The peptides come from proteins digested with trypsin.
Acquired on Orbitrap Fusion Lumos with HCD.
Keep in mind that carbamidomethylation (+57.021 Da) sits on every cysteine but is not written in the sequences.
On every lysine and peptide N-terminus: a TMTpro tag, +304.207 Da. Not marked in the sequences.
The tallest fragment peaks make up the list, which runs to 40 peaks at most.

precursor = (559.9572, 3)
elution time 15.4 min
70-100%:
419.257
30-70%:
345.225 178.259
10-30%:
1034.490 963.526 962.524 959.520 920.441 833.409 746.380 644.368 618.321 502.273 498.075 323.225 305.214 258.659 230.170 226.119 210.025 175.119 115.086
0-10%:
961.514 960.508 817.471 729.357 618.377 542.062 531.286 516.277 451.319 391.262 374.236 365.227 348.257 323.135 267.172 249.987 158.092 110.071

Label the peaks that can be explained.
175.12 y1, 345.23 y3, 531.29 y5, 618.32 y6, 746.38 y7, 833.41 y8, 920.44 y9, 1034.49 y10, 419.26 b1, 644.37 b3, 158.09 y1-NH3, 729.36 y7-NH3, 391.26 a1, 226.12 PQ internal, 305.21 tag ion

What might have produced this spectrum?
NPQNSSQSADGLR (0.99)

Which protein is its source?
Splicing factor U2AF 35 kDa subunit (U2af1, Q9D883), residues 54 to 66.

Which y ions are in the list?
y1, y3, y5, y6, y7, y8, y9 and y10.